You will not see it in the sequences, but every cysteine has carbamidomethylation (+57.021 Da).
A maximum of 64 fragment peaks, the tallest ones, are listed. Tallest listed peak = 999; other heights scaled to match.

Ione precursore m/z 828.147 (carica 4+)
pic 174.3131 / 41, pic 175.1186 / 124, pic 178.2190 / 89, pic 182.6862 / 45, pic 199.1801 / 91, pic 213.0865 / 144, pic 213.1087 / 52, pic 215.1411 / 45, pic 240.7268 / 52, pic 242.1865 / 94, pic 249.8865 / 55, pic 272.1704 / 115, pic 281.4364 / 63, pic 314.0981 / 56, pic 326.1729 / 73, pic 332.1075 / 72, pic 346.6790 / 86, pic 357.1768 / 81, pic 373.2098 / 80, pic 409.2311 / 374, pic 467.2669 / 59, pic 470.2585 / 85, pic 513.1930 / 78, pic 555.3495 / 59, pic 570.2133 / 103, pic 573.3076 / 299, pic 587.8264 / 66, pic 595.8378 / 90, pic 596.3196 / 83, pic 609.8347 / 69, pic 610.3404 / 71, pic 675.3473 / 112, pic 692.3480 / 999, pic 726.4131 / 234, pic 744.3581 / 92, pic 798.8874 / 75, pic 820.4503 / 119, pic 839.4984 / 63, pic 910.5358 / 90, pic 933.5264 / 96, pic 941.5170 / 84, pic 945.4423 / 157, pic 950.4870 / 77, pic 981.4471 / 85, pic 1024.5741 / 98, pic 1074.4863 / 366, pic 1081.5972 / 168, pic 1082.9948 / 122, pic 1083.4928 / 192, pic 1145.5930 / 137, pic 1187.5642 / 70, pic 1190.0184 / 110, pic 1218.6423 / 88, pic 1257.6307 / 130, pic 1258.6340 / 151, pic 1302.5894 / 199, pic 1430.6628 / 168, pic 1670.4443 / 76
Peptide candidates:
1) LRDLLDIANGHMMDGPGENDPDLKPADHPR, probability 90%
Mods: none
Elemental formula: C139H221N43O47S2
Backbone bonds with an ion: 14 of 29
Species: Homo sapiens
Precursor neutral mass: 3308.559 Da
What each peak is:
| m/z | ion |
|---|---|
| 175.1186 | y1 |
| 213.0865 | int. DP |
| 242.1865 | int. LK |
| 272.1704 | y2 |
| 326.1729 | int. PDL |
| 346.6790 | y6^2 |
| 409.2311 | y3 |
| 467.2669 | y8^2 |
| 513.1930 | int. PGEND |
| 573.3076 | y10^2 |
| 609.8347 | b11^2 |
| 610.3404 | b11^2 M+1 |
| 675.3473 | b12^2 |
| 692.3480 | y6 |
| 726.4131 | b6 |
| 820.4503 | y7 |
| 839.4984 | b7 |
| 910.5358 | b8 |
| 933.5264 | y8 |
| 1024.5741 | b9 |
| 1074.4863 | b20-17^2 |
| 1081.5972 | b10 |
| 1082.9948 | b20^2 |
| 1083.4928 | b20^2 M+1 |
| 1145.5930 | y10 |
| 1218.6423 | b11 |
Further peaks fit a co-eluting peptide: IIQDLENSSTYAFR/2 at m/z 828.91, with b4 470.2585, y8 945.4423, y10 1187.5642, y11 1302.5894, y12 1430.6628

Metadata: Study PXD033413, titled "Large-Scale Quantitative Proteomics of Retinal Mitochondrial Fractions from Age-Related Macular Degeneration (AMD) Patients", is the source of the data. The biological source of the sample is Homo sapiens. Sample details: material: retinal pigment epithelium, organelle-enriched fraction; clinical group: no AMD (Minnesota Grading System stage 1). The peptides come from proteins digested with trypsin. The experiment used Orbitrap Fusion Lumos as its mass spectrometer.